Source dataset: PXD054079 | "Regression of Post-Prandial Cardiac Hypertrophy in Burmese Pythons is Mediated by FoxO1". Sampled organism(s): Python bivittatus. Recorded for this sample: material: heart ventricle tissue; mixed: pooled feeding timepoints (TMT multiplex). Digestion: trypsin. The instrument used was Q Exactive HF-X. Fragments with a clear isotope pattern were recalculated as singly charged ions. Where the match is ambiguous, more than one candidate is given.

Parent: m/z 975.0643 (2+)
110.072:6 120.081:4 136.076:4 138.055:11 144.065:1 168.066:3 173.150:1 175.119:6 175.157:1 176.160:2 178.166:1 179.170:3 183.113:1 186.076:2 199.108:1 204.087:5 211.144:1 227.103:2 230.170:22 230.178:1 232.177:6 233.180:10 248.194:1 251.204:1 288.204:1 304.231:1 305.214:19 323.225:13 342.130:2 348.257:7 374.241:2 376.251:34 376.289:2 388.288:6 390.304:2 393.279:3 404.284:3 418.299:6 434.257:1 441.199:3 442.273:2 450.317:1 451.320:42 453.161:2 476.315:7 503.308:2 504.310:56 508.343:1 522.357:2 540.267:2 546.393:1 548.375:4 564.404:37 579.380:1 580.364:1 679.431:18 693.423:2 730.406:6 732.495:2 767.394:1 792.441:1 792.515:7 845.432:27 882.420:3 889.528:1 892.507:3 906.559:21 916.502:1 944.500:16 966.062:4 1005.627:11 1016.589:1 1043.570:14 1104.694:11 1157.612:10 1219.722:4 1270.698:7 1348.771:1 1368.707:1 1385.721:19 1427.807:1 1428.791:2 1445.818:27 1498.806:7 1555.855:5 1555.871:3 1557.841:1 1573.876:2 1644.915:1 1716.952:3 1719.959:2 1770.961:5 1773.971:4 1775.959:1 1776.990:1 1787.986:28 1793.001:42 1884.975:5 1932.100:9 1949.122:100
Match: (tmtpro)-AQPEDVVNLDLK(tmtpro)
Match confidence: 99%
Lower-ranked matches: none close
Modified residues: a TMTpro tag on the N-terminus and a TMTpro tag on K12 | Chemical formula: C74[13C]14H147N17[15N]4O27 | Calculated mass: 1948.1126 Da | Error: +0.7 ppm | Intensity explained: 66% | Cleavages seen: 11 of 11 | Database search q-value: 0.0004 | Order taken from the database: none
Peak labels: [(451.320, "y1 +K(tmtpro)"), (564.404, "y2 +L"), (679.431, "y3 +D"), (792.515, "y4 +L"), (906.559, "y5 +N"), (1005.627, "y6 +V"), (1104.694, "y7 +V"), (1219.722, "y8 +D"), (1348.771, "y9 +E"), (1445.818, "y10 +P"), (1573.876, "y11 +Q"), (376.251, "b1 +(tmtpro)-A"), (504.310, "b2 +Q"), (730.406, "b4 +PE"), (845.432, "b5 +D"), (944.500, "b6 +V"), (1043.570, "b7 +V"), (1157.612, "b8 +N"), (1270.698, "b9 +L"), (1385.721, "b10 +D"), (1498.806, "b11 +L"), (546.393, "y2-H2O"), (889.528, "y5-NH3"), (1427.807, "y10-H2O"), (1428.791, "y10-NH3"), (1555.871, "y11-H2O"), (1368.707, "b10-NH3"), (348.257, "a1"), (476.315, "a2"), (916.502, "a6"), (966.062, "prec-H2O++"), (1949.122, "prec"), (199.108, "int. PE-CO"), (227.103, "int. PE"), (342.130, "int. PED"), (441.199, "int. PEDV"), (540.267, "int. PEDVV"), (305.214, "intact tag")]